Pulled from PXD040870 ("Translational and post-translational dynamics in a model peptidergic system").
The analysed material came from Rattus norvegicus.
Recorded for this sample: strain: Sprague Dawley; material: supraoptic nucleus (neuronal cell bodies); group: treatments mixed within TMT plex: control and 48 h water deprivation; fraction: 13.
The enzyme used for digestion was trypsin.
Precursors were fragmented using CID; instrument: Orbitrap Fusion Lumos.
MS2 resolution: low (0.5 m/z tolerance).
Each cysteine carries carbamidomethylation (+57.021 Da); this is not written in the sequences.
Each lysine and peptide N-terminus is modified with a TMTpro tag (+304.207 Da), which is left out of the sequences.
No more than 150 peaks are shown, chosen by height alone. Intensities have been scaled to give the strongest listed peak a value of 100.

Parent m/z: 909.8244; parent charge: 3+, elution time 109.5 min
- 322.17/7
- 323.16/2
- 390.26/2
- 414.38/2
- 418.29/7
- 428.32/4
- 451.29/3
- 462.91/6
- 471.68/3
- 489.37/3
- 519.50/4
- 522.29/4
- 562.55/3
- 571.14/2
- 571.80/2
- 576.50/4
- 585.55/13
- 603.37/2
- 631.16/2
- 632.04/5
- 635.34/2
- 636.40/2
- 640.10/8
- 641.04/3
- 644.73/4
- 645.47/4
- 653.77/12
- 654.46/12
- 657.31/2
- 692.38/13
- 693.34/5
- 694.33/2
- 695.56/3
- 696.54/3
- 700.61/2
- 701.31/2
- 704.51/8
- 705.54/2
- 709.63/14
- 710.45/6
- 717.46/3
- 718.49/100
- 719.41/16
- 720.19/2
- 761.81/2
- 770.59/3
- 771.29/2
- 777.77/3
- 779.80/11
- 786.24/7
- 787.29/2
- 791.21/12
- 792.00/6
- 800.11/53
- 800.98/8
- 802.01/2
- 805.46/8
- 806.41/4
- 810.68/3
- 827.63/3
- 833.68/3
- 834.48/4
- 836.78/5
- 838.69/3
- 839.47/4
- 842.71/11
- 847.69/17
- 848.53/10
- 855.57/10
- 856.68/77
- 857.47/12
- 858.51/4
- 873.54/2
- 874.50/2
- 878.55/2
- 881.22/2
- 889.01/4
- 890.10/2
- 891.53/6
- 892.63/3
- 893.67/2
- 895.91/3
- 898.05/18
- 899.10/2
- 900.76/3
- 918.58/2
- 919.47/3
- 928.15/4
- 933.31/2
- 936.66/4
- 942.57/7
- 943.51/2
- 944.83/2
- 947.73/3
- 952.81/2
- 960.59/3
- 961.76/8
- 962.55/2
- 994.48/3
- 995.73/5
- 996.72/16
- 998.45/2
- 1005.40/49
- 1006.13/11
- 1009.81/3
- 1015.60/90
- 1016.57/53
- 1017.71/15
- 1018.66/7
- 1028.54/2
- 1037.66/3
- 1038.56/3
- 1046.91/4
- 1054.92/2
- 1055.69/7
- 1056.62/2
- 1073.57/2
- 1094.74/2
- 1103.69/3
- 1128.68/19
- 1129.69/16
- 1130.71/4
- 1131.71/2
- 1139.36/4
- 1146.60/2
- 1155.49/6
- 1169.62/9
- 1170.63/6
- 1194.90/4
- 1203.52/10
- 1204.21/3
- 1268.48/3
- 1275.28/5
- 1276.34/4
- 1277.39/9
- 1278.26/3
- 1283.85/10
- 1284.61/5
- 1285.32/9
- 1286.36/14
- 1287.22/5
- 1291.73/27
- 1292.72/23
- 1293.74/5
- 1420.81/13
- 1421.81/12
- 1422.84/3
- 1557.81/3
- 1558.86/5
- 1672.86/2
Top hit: IANDHSLN(+0.98)HEYLPILGLAEFR
Confidence: uncertain
Other possibilities: IANDHSLNHEYLPILGLAEFR as its M+1 isotope - outside chance
The 1 Da shift has two readings: isotope or deamidation.
Fragment matches under the best match: 718.49 b4, 1015.60 y9, 856.68 b12²⁺, 1016.57 y9+i, 800.11 b11²⁺, 1005.40 y17²⁺, 1291.73 y11, 1292.72 y11+i, 1128.68 y10, 1129.69 y10+i, 996.72 y17-H2O²⁺, 719.41 b4+i, 1420.81 y12, 692.38 y6, 654.46 b9²⁺, 1421.81 y12+i, 779.80 y13²⁺, 855.57 b5, 1203.52 b19²⁺, 1277.39 b20²⁺, 805.46 y7, 942.57 b6, 1055.69 b7, 322.17 y2, 418.29 b1, 693.34 y6+i, 522.29 y4, 806.41 y7+i, 1557.81 y13, 1103.69 b17²⁺, 489.37 b2, 451.29 y3, 918.58 y8, 390.26 a1, 1056.62 b7+i, 635.34 y5, 943.51 b6+i, 1672.86 y14, 603.37 b3